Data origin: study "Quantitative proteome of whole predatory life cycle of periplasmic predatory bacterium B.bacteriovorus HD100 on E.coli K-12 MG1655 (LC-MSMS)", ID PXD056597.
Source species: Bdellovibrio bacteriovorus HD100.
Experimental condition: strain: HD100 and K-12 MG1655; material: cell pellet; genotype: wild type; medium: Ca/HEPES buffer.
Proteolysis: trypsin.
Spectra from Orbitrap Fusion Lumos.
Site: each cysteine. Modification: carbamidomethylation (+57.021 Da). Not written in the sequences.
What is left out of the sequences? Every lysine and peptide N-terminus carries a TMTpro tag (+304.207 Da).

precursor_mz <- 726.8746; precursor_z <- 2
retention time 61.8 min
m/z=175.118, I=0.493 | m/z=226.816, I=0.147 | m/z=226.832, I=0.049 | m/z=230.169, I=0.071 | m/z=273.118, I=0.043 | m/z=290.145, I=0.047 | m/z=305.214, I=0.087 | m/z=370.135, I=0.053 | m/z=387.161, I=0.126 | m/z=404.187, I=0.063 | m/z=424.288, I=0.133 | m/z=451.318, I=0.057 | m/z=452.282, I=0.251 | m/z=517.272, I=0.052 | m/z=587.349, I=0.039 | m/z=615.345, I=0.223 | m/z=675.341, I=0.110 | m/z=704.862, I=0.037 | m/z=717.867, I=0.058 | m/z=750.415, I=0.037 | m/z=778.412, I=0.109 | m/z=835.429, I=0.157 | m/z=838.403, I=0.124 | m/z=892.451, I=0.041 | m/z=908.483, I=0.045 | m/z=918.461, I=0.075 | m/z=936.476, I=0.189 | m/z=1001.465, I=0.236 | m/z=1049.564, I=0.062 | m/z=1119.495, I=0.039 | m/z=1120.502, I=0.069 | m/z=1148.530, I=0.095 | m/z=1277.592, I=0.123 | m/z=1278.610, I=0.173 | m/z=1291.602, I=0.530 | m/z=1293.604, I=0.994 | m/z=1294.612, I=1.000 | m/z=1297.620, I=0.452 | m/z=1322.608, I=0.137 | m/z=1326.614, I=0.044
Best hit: FYYGTINDR (very high, 99%)
Mods: only the fixed ones
Molecular formula: C61[13C]7H98N14[15N]2O19
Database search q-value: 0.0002
Taxon: Bdellovibrio bacteriovorus
Fragment ions: [(175.12, "y1"), (290.15, "y2"), (404.19, "y3"), (517.27, "y4"), (675.34, "y6"), (838.40, "y7"), (1001.47, "y8"), (452.28, "b1"), (615.35, "b2"), (778.41, "b3"), (835.43, "b4"), (936.48, "b5"), (1049.56, "b6"), (273.12, "y2-NH3"), (387.16, "y3-NH3"), (918.46, "b5-H2O"), (424.29, "a1"), (587.35, "a2"), (750.42, "a3"), (908.48, "a5"), (717.87, "parent-H2O++"), (305.21, "cleaved tag")]